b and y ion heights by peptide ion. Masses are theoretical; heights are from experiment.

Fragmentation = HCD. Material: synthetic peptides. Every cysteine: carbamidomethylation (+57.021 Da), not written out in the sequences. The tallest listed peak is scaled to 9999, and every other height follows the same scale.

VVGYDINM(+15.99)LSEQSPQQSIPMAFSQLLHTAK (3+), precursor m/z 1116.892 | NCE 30
'199.144' '1500' "b2+";
'256.166' '1100' "b3+";
'319.198' '900' "y3+";
'456.257' '1700' "y4+";
'534.256' '900' "b5+";
'558.314' '400' "y10++";
'569.341' '900' "y5+";
'623.834' '200' "y11++";
'647.340' '300' "b6+";
'672.361' '4399' "y12++";
'682.425' '800' "y6+";
'728.903' '400' "y13++";
'772.419' '300' "y14++";
'897.515' '1100' "y8+";
'908.418' '700' "b8+";
'949.004' '700' "y17++";
'992.520' '300' "y18++";
'1021.502' '800' "b9+";
'1044.584' '1500' "y9+";
'1056.549' '300' "y19++";
'1108.534' '1000' "b10+";
'1115.621' '1100' "y10+";
'1246.661' '300' "y11+";
'1343.714' '9999' "y12+";
'1452.667' '700' "b13+";
'1456.798' '400' "y13+";
'1543.830' '300' "y14+"

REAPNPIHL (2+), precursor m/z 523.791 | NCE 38
'132.102' '100' "y1+";
'227.624' '200' "b4++";
'269.161' '4499' "y2+";
'284.646' '500' "b5++";
'286.151' '100' "b2+";
'333.172' '200' "b6++";
'357.188' '1000' "b3+";
'454.241' '200' "b4+";
'458.243' '200' "b8++";
'479.298' '200' "y4+";
'568.284' '9999' "b5+";
'665.337' '1100' "b6+";
'778.421' '3200' "b7+"

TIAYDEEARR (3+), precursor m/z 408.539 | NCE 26
'175.119' '100' "y1+";
'215.139' '500' "b2+";
'330.675' '500' "y5++";
'388.188' '200' "y6++";
'469.720' '900' "y7++";
'505.239' '9999' "y8++";
'561.781' '600' "y9++"

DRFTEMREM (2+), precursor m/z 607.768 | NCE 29
'150.058' '500' "y1+";
'272.135' '500' "b2+";
'279.101' '100' "y2+";
'435.202' '300' "y3+";
'468.721' '1000' "b7++";
'533.243' '1100' "b8++";
'550.255' '9999' "y8++";
'566.242' '2300' "y4+";
'649.294' '1999' "b5+";
'695.285' '300' "y5+";
'780.334' '200' "b6+";
'796.333' '700' "y6+";
'943.401' '900' "y7+"

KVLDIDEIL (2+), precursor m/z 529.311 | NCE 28
'132.102' '4099' "y1+";
'228.171' '100' "b2+";
'245.186' '1100' "y2+";
'341.255' '400' "b3+";
'342.700' '200' "b6++";
'407.221' '200' "b7++";
'456.282' '400' "b4+";
'569.366' '1000' "b5+";
'684.393' '1400' "b6+";
'813.435' '9999' "b7+";
'926.519' '4699' "b8+"

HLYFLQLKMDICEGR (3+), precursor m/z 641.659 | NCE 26
'232.140' '1071' "y2+";
'251.150' '5000' "b2+";
'401.716' '357' "b6++";
'414.214' '714' "b3+";
'504.734' '1071' "y8++";
'521.214' '1071' "y4+";
'561.282' '1428' "b4+";
'587.826' '714' "b9++";
'634.298' '1786' "y5+";
'645.339' '1071' "b10++";
'674.366' '1071' "b5+";
'681.847' '714' "y11++";
'749.325' '2142' "y6+";
'755.381' '1071' "y12++";
'802.425' '2142' "b6+";
'836.913' '9999' "y13++";
'880.365' '5356' "y7+";
'893.455' '3571' "y14++";
'915.509' '1786' "b7+";
'1008.460' '1786' "y8+";
'1121.544' '714' "y9+"

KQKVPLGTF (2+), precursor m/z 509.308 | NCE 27
'166.086' '4599' "y1+";
'257.161' '700' "b2+";
'267.134' '3701' "y2+";
'324.155' '900' "y3+";
'347.734' '800' "b6++";
'376.245' '300' "b7++";
'385.256' '1000' "b3+";
'426.769' '6401' "b8++";
'437.239' '200' "y4+";
'445.261' '200' "y8++";
'484.324' '5097' "b4+";
'534.292' '9999' "y5+";
'581.377' '200' "b5+";
'633.361' '1500' "y6+";
'694.461' '2900' "b6+";
'751.482' '2500' "b7+";
'761.456' '2900' "y7+";
'852.530' '1700' "b8+";
'889.514' '4299' "y8+"